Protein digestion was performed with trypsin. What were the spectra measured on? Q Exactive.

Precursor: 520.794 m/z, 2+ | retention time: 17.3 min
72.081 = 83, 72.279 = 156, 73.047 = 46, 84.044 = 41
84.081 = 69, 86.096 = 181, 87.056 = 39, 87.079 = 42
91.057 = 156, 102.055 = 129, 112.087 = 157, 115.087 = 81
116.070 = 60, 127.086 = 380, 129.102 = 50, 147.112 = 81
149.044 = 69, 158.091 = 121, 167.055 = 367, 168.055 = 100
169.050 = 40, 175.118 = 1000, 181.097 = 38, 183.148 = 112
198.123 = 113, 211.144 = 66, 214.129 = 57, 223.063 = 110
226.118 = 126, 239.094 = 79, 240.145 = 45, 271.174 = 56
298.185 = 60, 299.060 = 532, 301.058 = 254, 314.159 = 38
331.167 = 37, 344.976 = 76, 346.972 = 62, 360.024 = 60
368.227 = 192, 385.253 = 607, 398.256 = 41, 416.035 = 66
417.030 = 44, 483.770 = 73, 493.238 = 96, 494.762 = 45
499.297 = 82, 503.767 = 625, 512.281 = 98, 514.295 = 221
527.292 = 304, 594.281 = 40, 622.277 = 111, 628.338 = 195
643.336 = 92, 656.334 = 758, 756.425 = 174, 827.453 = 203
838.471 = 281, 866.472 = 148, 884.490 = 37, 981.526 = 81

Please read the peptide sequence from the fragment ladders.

The neutral mass calculated from the precursor m/z 520.794 and charge 2+ is 1039.573 Da.

y ions in order from the C-terminus, measured from water plus a proton (19.018):
y1 175.118: +156.100 = R
y3 385.253: +210.135 = a gap that may be L/I + P (this step gives no order)
y4 514.295: +129.042 = E
y5 643.336: +129.041 = E
y6 756.425: +113.089 = L/I
y7 827.453: +71.028 = A
Gap from the last y ion to MH+: 213.13 = a gap that may be G + R, or N + V (this step gives no order)

b-ion series, N-terminus onward, starting at 1.007 (a proton):
b ion 214.129: +213.122 = a gap that may be G + R, or N + V (this step gives no order)
b ion 527.292: +313.163 = a stretch of undetermined residues
b ion 656.334: +129.042 = E
b ion 866.472: +210.138 = a gap that may be L/I + P (this step gives no order)
Going from the last b ion to the whole peptide (MH+ minus water): 156.10 = R

Sequence with mass gaps: [213.122 Da]ALEE[210.138 Da]R. Any L could be I.

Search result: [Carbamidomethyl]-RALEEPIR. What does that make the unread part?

213.122: [Carbamidomethyl]-R, 213.123 by calculation
210.138: PI, 210.137 by calculation
Total: 1039.577 Da calculated, 1039.573 Da from the precursor.

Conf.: strong
Fragment annotation: 175.118 (y1), 385.253 (y3), 514.295 (y4), 643.336 (y5), 756.425 (y6), 827.453 (y7), 214.129 (b1), 527.292 (b4), 656.334 (b5), 866.472 (b7), 158.091 (y1-NH3), 271.174 (y2-NH3), 368.227 (y3-NH3), 499.297 (a4), 628.338 (a5), 838.471 (a7), 512.281 (precursor-NH3++), 183.148 (internal PI-CO), 211.144 (internal PI), 84.044 (immonium E-H2O), 86.096 (immonium L/I), 102.055 (immonium E), 112.087 (immonium R-NH3)